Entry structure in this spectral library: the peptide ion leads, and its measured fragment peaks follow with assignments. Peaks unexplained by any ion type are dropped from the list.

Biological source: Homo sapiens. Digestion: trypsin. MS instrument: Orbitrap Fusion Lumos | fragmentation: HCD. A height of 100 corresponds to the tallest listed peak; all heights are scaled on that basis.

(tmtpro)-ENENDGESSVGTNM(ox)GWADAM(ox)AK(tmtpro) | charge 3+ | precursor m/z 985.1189
159.0913 = 20 "imm. W"
262.0851 = 18 "NM(ox) internal"
305.2139 = 12 "whole tag"
391.1430 = 10 "M(ox)GW internal"
420.1541 = 14 "GTNM(ox) internal"
434.2570 = 30 "b1"
451.3199 = 86 "y1"
522.3571 = 98 "y2"
548.2997 = 20 "b2"
605.3943 = 42 "y3-64"
669.3932 = 49 "y3"
676.4315 = 46 "y4-64"
677.3427 = 36 "b3"
740.4298 = 61 "y4"
791.3860 = 32 "b4"
791.4582 = 52 "y5-64"
855.4572 = 67 "y5"
862.4952 = 70 "y6-64"
906.4127 = 81 "b5"
926.4938 = 100 "y6"
963.4343 = 28 "b6"
1064.4812 = 13 "a7"
1092.4761 = 79 "b7"
1105.5953 = 20 "y8-64"
1112.5735 = 13 "y7"
1161.4963 = 14 "b8-18"
1169.5947 = 28 "y8"
1179.5093 = 39 "b8"
1238.5482 = 11 "a9"
1248.5304 = 52 "b9-18"
1266.5419 = 49 "b9"
1337.6151 = 15 "a10"
1347.5997 = 40 "b10-18"
1365.6106 = 44 "b10"
1422.6321 = 16 "b11"
Est. probability: 99%

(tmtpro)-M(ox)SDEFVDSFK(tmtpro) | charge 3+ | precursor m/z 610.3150
120.0807 = 79 "imm. F"
203.0658 = 5 "SD internal"
299.6978 = 5 "y2^2+"
305.2140 = 10 "whole tag"
451.3200 = 85 "y1"
452.2496 = 17 "b1"
539.2819 = 6 "b2"
590.3103 = 9 "b3-64"
598.3885 = 33 "y2"
654.3088 = 20 "b3"
685.4203 = 29 "y3"
719.3531 = 20 "b4-64"
755.3563 = 9 "a4"
782.4364 = 10 "y4-18"
783.3513 = 100 "b4"
800.4471 = 43 "y4"
866.4212 = 16 "b5-64"
899.5158 = 7 "y5"
902.4250 = 11 "a5"
930.4194 = 56 "b5"
1029.4873 = 5 "b6"
1213.5355 = 5 "b8-18"
Est. probability: 99%

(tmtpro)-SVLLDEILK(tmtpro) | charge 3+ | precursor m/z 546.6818
199.1798 = 5 "LL-28 internal"
201.1229 = 3 "LD-28 internal"
217.0812 = 3 "DE-28 internal"
227.0656 = 2 "DE-18 internal"
227.1746 = 2 "LL internal"
229.1176 = 14 "LD internal"
245.0762 = 20 "DE internal"
305.2137 = 7 "whole tag"
342.2019 = 6 "LLD internal"
358.1600 = 6 "LDE internal"
392.2458 = 10 "b1"
451.3195 = 100 "y1"
463.3191 = 5 "a2"
473.3037 = 4 "b2-18"
491.3143 = 46 "b2"
564.4036 = 94 "y2"
576.4027 = 5 "a3"
604.3983 = 86 "b3"
677.4876 = 10 "y3"
717.4824 = 31 "b4"
788.5176 = 2 "y4-18"
806.5305 = 2 "y4"
814.4968 = 2 "b5-18"
832.5093 = 55 "b5"
921.5565 = 5 "y5"
933.5548 = 9 "a6"
961.5515 = 65 "b6"
1074.6353 = 4 "b7"
Est. probability: 99%